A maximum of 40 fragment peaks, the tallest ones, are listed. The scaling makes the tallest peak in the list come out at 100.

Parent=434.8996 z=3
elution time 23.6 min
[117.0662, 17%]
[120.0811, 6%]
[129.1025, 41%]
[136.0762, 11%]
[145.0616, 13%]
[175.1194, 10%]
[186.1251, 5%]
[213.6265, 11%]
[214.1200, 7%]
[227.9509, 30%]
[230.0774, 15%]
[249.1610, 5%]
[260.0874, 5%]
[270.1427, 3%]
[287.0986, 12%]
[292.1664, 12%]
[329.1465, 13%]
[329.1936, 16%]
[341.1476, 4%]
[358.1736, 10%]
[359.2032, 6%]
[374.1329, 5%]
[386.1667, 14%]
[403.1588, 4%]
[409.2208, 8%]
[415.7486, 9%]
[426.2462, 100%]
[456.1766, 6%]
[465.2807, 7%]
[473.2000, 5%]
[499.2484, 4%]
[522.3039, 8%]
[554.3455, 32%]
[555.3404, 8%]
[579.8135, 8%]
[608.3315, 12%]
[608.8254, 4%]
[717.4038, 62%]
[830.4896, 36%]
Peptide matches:
1. SGDNVIYKPPGR - confident, 99%
Modified residues: none; Chemical formula: C57H91N17O18; Calculated mass: 1301.6728 Da; Intensity explained: 80%; Bonds covered: 10 of 11; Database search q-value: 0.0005; Protein: Endoplasmic reticulum resident protein 44 (Erp44, G5AZ30); Protein positions: 205-216; Observed mass: 1301.677 Da; Residues the ladder does not order: P10-G11
Peak assignments:
[117.0662, 17%] "a2"
[120.0811, 6%] "?"
[129.1025, 41%] "?"
[136.0762, 11%] "Imm-Y"
[145.0616, 13%] "b2"
[175.1194, 10%] "y1"
[186.1251, 5%] "internal-NV-CO"
[213.6265, 11%] "y4²⁺"
[214.1200, 7%] "internal-NV"
[227.9509, 30%] "?"
[230.0774, 15%] "internal-DN"
[249.1610, 5%] "?"
[260.0874, 5%] "b3"
[270.1427, 3%] "?"
[287.0986, 12%] "internal-GDN"
[292.1664, 12%] "internal-YK"
[329.1465, 13%] "internal-DNV"
[329.1936, 16%] "y3"
[341.1476, 4%] "?"
[358.1736, 10%] "?"
[359.2032, 6%] "y6²⁺"
[374.1329, 5%] "b4"
[386.1667, 14%] "internal-GDNV"
[403.1588, 4%] "?"
[409.2208, 8%] "y4-NH3"
[415.7486, 9%] "y7²⁺"
[426.2462, 100%] "y4"
[456.1766, 6%] "b5-NH3"
[465.2807, 7%] "y8²⁺"
[473.2000, 5%] "b5"
[499.2484, 4%] "?"
[522.3039, 8%] "y9²⁺"
[554.3455, 32%] "y5"
[555.3404, 8%] "?"
[579.8135, 8%] "y10²⁺"
[608.3315, 12%] "y11²⁺"
[608.8254, 4%] "?"
[717.4038, 62%] "y6"
[830.4896, 36%] "y7"

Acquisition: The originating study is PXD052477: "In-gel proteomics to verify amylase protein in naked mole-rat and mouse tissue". Species listed for the study: Mus musculus and Heterocephalus glaber. Protein digestion was performed with trypsin. Instrument: Orbitrap Exploris 480; fragmentation: HCD.